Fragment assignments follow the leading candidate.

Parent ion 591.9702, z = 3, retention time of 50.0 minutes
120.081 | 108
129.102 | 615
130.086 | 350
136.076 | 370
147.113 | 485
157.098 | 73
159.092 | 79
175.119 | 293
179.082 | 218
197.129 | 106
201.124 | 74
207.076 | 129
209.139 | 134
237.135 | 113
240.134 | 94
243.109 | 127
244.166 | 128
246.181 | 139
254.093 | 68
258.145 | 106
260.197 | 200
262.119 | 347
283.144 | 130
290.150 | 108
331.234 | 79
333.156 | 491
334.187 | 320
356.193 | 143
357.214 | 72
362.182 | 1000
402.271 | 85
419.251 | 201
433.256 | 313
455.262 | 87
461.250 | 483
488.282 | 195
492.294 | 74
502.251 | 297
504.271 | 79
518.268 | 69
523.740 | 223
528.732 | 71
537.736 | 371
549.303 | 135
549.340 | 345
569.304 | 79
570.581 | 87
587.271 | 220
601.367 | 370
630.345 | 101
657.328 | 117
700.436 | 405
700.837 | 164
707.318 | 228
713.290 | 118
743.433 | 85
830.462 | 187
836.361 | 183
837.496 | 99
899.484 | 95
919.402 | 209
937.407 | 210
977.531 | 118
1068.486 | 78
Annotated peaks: 362.182 b3 | 129.102 y1-H2O | 147.113 y1 | 461.250 b4 | 700.436 y6 | 537.736 b9(2+) | 601.367 y5 | 130.086 y1-NH3 | 334.187 a3 | 433.256 a4 | 707.318 b6 | 587.271 b10(2+) | 937.407 b8 | 919.402 b8-H2O | 419.251 y7(2+) | 488.282 y4 | 836.361 b7 | 700.837 b12(2+) | 356.193 internal INQ | 246.181 y2 | 209.139 internal HV-CO | 243.109 internal NQ | 657.328 y11(2+) | 237.135 internal HV | 197.129 a2 | 837.496 y7 | 455.262 internal VINQ | 357.214 y3-NH3 | 528.732 b9-H2O(2+)
Proposed sequence: (pyro)-QLHVMDETHVINQVK
Reliability: very high, 99%
Modifications: cyclisation to pyroglutamate on the N-terminus; Formula: C77H124N22O24S; Calculated monoisotopic mass: 1772.8880 Da; Mass error: +0.5 ppm; Share of listed intensity explained: 58%; Backbone bonds with an ion: 11 of 14; Protein's organism: Homo sapiens; Precursor neutral mass: 1772.889 Da; Order taken from the database: Q1-H3, M5-D6

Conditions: organism=Homo sapiens. Experimental condition: clinical group: histologically normal; time: adult; material: CD4+ T cells; extract: basic reversed-phase peptide fractionation; method: basic reversed-phase fractionation, LTQ Orbitrap Elite; fraction: 07. Digestion of the proteins employed trypsin. Fragmented by HCD.